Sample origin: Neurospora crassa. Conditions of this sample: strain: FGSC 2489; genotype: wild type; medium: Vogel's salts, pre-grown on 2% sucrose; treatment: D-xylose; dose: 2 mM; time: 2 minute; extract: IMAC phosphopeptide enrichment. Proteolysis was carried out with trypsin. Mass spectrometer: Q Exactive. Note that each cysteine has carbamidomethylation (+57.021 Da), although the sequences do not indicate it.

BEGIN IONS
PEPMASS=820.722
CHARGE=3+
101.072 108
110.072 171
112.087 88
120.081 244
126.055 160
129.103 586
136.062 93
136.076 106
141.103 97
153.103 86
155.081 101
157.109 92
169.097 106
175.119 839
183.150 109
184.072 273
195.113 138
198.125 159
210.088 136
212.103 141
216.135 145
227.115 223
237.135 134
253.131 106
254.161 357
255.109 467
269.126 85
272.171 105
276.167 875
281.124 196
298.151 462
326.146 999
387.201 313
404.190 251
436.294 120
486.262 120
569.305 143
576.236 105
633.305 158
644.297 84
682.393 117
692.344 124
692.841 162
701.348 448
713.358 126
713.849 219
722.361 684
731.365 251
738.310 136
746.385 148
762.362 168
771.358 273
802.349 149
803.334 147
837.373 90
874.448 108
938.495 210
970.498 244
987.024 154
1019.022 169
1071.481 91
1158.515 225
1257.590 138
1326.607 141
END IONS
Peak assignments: {"326.146": "b5-H3PO4", "175.119": "y1", "255.109": "b4-H3PO4", "387.201": "y3", "184.072": "b3-H3PO4", "970.498": "y17++", "938.495": "y17-CH4SO++", "1019.022": "y18++", "633.305": "y5", "987.024": "y18-CH4SO++", "746.385": "y6", "569.305": "y5-CH4SO", "486.262": "y4", "436.294": "internal PPLK", "682.393": "y6-CH4SO", "874.448": "y7", "101.072": "Imm-Q", "157.109": "y1-H2O", "112.087": "Imm-R-NH3"}
What it could be:
1) GGS(+79.97)AAPPPLKEGEDSLQIM(+15.99)VPDR, fairly confident
Modifications: phosphorylation on S3 and oxidation on M19
Elemental formula: C101H167N28O39PS
Calculated mass: 2459.1404 Da
Explained intensity: 35%
Bond coverage: 8 of 22
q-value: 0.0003
Species: Neurospora crassa
Observed mass: 2459.144 Da